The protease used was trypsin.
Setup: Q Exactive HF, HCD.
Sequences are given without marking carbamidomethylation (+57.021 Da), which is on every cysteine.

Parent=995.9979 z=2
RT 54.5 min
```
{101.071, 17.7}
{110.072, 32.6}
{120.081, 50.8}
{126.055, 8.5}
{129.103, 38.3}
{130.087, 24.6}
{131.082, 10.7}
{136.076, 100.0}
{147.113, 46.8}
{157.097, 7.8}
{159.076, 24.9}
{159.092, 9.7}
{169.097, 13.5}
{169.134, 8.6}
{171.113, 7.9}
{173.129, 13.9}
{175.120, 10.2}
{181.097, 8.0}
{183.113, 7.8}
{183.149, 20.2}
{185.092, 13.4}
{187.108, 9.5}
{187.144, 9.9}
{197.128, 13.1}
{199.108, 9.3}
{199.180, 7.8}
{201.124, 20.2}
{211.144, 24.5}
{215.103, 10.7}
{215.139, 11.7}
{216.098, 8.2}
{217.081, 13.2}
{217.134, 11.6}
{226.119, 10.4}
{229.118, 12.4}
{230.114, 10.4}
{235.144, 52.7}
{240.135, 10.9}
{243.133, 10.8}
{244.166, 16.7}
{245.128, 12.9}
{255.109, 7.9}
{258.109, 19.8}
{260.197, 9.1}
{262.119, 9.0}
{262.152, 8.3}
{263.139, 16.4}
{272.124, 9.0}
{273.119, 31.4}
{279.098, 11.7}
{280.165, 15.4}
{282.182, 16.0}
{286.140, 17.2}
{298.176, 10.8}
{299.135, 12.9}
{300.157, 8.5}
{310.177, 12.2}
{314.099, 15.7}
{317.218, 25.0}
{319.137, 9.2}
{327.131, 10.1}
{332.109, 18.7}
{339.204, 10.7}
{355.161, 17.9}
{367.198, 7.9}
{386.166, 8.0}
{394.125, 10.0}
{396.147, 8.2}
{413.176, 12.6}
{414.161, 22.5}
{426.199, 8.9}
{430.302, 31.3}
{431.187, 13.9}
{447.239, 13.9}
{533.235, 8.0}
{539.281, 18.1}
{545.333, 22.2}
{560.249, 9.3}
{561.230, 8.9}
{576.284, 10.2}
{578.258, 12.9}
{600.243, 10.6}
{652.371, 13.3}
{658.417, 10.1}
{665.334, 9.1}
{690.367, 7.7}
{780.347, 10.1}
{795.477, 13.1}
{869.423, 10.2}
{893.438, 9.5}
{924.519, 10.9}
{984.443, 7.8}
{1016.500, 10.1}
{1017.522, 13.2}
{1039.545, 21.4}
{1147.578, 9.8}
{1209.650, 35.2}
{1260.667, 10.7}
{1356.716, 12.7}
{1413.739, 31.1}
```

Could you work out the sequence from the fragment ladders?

Since the precursor at m/z 995.9979 has charge 2+, its neutral mass is 1989.981 Da.

y ladder (C-terminus first), start = water + proton (19.018):
y1 147.113: +128.095 = K
y2 260.197: +113.084 = L/I
y3 317.218: +57.021 = G
y4 430.302: +113.084 = L/I
y5 545.333: +115.031 = D
y6 658.417: +113.084 = L/I
y7 795.477: +137.060 = H
y8 924.519: +129.042 = E
y9 1039.545: +115.026 = D
y11 1209.650: +170.105 = a mass that would fit A + V, or G + L/I
y12 1356.716: +147.066 = F
y13 1413.739: +57.023 = G
The whole peptide (MH+) lies 577.25 above the last y ion, matching an unread stretch

Take a proton (1.007) as the start and read the b series from the N-terminus:
b2 159.076: +158.069 = a mass that would fit A + S, or G + T
b 431.187: +272.111 = an unread stretch
b 578.258: +147.071 = F

Result: [158.069 Da][272.111 Da]FGF[170.105 Da]DEHLDLGLK, incomplete where a mass is shown. L = Leu or Ile.

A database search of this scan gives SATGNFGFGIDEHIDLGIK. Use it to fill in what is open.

158.069 = SA (calculated 158.069)
272.111 = TGN (calculated 272.112)
170.105 = GI (calculated 170.106)
The peptide's calculated mass is 1989.980 Da.

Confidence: confident, 99%
Peak identities:
y1: 147.113
y2: 260.197
y3: 317.218
y4: 430.302
y5: 545.333
y6: 658.417
y7: 795.477
y8: 924.519
y9: 1039.545
y11: 1209.650
y12: 1356.716
y13: 1413.739
b2: 159.076
b5: 431.187
b6: 578.258
y1-H2O: 129.103
y1-NH3: 130.087
b4-H2O: 299.135
b5-H2O: 413.176
b5-NH3: 414.161
b6-H2O: 560.249
b6-NH3: 561.230
a2: 131.082
internal ATG: 230.114
internal TGN-H2O: 255.109
internal GFG: 262.119
internal TGN: 273.119
internal GID: 286.140
immonium H: 110.072
immonium F: 120.081